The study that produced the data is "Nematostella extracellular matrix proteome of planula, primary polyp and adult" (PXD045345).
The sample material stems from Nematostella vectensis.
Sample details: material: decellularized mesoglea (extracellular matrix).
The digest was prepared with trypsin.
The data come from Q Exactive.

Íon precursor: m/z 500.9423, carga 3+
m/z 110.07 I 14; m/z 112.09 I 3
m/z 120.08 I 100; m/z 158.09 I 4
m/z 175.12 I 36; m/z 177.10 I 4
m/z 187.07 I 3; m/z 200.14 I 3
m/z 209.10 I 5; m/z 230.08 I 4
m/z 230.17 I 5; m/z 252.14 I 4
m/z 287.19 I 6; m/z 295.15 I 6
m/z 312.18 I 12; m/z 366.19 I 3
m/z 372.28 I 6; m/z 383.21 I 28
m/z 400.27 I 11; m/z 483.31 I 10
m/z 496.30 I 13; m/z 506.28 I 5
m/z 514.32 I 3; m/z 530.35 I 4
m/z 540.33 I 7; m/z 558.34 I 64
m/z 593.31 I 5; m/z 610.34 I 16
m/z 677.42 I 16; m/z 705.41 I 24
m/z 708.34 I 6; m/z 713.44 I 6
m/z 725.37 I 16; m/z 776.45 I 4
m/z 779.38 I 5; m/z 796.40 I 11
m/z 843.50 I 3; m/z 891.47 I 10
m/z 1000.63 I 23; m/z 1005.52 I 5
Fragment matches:
- imm H, 110.07
- imm R-NH3, 112.09
- imm F, 120.08
- y1-NH3, 158.09
- y1, 175.12
- internal AD, 187.07
- internal AH, 209.10
- internal DN, 230.08
- whole tag, 230.17
- b1, 287.19
- y2-NH3, 295.15
- y2, 312.18
- y3-NH3, 366.19
- a2, 372.28
- y3, 383.21
- b2, 400.27
- b3-H2O, 483.31
- y4, 496.30
- a4, 530.35
- b4-H2O, 540.33
- b4, 558.34
- y5-NH3, 593.31
- y5, 610.34
- a5, 677.42
- b5, 705.41
- y6-NH3, 708.34
- y6, 725.37
- b6, 776.45
- y7-NH3, 779.38
- y7, 796.40
- b7, 891.47
- b8, 1005.52
Peptide: (tmt)-GLTGFADNLAHR (secure, 99%)
Monoisotopic mass: 1499.8048 Da | Share of listed intensity explained: 90% | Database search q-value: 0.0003 | Organism: Nematostella vectensis